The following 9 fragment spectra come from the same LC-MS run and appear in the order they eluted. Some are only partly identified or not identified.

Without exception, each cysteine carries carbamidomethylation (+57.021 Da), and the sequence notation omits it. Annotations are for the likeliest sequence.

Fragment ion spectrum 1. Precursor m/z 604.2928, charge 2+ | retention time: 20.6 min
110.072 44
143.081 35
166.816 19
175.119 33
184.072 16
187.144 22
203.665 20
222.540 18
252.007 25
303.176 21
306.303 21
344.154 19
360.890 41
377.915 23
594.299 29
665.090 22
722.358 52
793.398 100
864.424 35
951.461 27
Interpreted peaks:
y1	175.119
y2	303.176
y4	594.299
y5	722.358
y6	793.398
y7	864.424
y8	951.461
b2	143.081
b4	344.154
Proposed peptide: AANSAAQQYQR
P(correct): 99%
Alternatives: none close

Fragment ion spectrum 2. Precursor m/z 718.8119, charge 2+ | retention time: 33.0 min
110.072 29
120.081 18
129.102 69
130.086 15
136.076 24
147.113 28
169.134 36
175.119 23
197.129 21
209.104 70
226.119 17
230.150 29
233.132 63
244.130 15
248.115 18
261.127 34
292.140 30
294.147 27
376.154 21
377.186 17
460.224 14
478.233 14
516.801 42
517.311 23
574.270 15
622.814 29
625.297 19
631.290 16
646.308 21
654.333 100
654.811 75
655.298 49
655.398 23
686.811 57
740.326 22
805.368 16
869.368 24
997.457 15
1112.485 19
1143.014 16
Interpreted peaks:
y1	147.113
b2	261.127
b3	376.154
y1-H2O	129.102
y1-NH3	130.086
b2-CH4SO	197.129
a2	233.132
precursor-CH4SO 2+	686.811
Imm-F	120.081
Proposed peptide: M(+15.99)LDKEDFTM(+31.99)MK
P(correct): 20%
Alternatives: M(+15.99)LDKEDFTMM(+31.99)K (prob. 15%)
Too few site-determining ions to place the modification firmly.

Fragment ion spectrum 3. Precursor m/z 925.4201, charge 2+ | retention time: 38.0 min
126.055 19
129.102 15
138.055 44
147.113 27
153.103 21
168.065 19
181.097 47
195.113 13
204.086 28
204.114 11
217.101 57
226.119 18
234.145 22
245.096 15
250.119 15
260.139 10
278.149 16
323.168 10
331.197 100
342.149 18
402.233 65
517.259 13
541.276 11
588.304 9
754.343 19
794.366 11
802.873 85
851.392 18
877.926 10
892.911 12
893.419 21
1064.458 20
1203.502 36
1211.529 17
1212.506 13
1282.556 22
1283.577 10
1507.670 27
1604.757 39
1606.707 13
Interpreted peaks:
y1	147.113
y2	234.145
y3	331.197
y4	402.233
y5	517.259
y6	588.304
y10	1064.458
y11	1211.529
y12	1282.556
y14	1507.670
y14 2+	754.343
y15	1604.757
y15 2+	802.873
y16 2+	851.392
b2	245.096
b3	342.149
y1-H2O	129.102
y15-NH3 2+	794.366
b2-CH4SO	181.097
b3-CH4SO	278.149
a2	217.101
precursor-CH4SO 2+	892.911
int(PP)	195.113
int(PQ)	226.119
int(PPQ)	323.168
int(PPQAF)	541.276
precursor-CH4SO 2+ iso1	893.419
Proposed peptide: M(+15.99)PPPQAFTCNTADAPSK at M+1
P(correct): 99%
Alternatives: none close

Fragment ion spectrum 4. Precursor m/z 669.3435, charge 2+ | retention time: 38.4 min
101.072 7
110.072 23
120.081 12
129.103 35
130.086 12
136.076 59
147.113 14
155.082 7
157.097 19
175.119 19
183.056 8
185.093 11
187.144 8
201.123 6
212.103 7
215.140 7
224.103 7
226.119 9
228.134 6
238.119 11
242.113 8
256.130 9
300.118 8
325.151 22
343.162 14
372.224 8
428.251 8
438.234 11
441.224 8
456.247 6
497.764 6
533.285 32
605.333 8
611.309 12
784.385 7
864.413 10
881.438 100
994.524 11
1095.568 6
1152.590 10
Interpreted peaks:
y1	175.119
y4	533.285
y6	784.385
y7	881.438
y7 2+	441.224
y8	994.524
y8 2+	497.764
y9	1095.568
y10	1152.590
b2	185.093
b3	242.113
b4	343.162
b5	456.247
y7-NH3	864.413
b3-H2O	224.103
b4-H2O	325.151
b5-H2O	438.234
a2	157.097
a5	428.251
int(PG)	155.082
int(TL-CO)	187.144
int(PN)	212.103
int(TL)	215.140
int(PGT-H2O)	238.119
int(PGT)	256.130
Imm-H	110.072
Imm-F	120.081
Proposed peptide: SPGTLPNHPNFR at M+1
P(correct): 99%
Alternatives: none close

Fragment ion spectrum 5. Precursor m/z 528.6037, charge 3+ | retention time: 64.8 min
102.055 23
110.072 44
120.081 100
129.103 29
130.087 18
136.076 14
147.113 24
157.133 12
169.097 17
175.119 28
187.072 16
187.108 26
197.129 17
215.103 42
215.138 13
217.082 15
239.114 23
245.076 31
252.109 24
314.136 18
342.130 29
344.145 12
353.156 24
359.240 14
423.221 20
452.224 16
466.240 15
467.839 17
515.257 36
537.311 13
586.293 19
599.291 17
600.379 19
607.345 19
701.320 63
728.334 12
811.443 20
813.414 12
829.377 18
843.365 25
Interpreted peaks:
y1	147.113
y3	423.221
y5	607.345
b5	515.257
b6	586.293
b7	701.320
b9	829.377
y1-H2O	129.103
y1-NH3	130.087
Imm-E	102.055
Imm-F	120.081
Proposed peptide: RESAAADAGFALFEK at M+1
P(correct): 99%
Alternatives: none close

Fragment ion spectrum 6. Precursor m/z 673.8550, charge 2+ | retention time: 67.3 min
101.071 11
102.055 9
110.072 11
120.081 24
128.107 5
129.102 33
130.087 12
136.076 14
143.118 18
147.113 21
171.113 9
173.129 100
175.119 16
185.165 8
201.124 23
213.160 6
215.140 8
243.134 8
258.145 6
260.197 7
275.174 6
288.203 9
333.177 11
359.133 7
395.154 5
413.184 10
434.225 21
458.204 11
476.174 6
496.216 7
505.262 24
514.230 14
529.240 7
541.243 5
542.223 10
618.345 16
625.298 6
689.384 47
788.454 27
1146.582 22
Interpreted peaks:
y1	147.113
y3	333.177
y4	434.225
y5	505.262
y6	618.345
y7	689.384
y8	788.454
y11	1146.582
b2	201.124
y1-H2O	129.102
y1-NH3	130.087
y2-H2O	258.145
b4-NH3	395.154
b5-H2O	541.243
b5-NH3	542.223
a2	173.129
int(VA-CO)	143.118
int(VA)	171.113
int(D(-18.01)NF)	359.133
int(VD(-18.01)NF)	458.204
Imm-E	102.055
Imm-F	120.081
Proposed peptide: TVD(-18.01)NFVALATGEK
P(correct): 90%
Alternatives: none close

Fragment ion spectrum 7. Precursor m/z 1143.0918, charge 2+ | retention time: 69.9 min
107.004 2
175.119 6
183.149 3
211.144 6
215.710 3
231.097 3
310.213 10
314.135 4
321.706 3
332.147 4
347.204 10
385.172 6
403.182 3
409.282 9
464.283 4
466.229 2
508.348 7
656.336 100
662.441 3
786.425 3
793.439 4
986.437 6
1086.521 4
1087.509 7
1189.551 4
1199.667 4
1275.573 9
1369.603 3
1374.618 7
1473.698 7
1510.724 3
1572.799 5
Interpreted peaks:
y1	175.119
y3	347.204
y6	656.336
y10	986.437
y11	1087.509
y13	1275.573
y15	1473.698
y16	1572.799
b2	231.097
b3	332.147
b4	403.182
b3-H2O	314.135
b4-H2O	385.172
b8-H2O	793.439
int(PL-CO)	183.149
int(PL)	211.144
int(PLV)	310.213
int(PLVV)	409.282
int(PLVVV)	508.348
Proposed peptide: TETAPLVVVVSTTGTGDPPDTAR at M+1
P(correct): 99%
Alternatives: none close

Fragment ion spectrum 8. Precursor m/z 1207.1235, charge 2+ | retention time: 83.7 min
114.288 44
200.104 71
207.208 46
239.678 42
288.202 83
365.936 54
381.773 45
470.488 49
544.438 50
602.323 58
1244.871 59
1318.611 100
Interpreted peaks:
y2	288.202
y5	602.323
y13	1318.611
b2	200.104
Proposed peptide: AQLQQVELALGAGLDSSEQADLR at M+1
P(correct): 55%
Alternatives: none close

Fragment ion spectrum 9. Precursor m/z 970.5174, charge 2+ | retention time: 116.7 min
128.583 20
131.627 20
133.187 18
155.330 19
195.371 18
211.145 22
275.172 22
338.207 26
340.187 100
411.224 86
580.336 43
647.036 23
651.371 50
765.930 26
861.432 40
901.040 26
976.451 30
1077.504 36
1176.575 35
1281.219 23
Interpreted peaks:
y3	275.172
y9	861.432
y10	976.451
y11	1077.504
y12	1176.575
b3	338.207
b5	580.336
b6	651.371
int(LP)	211.145
int(PLE)	340.187
int(PLEA)	411.224
Proposed peptide: (+27.99)-VLPLEALVTDAGEVTEAGK
P(correct): 40%
Alternatives: none close

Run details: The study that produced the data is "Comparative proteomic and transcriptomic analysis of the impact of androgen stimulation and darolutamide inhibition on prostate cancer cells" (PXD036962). The sample under study is from Homo sapiens. Experimental condition: strain: VCaP; material: prostate cancer cell line. The protease here was trypsin. Spectra were recorded on Q Exactive Plus using HCD fragmentation.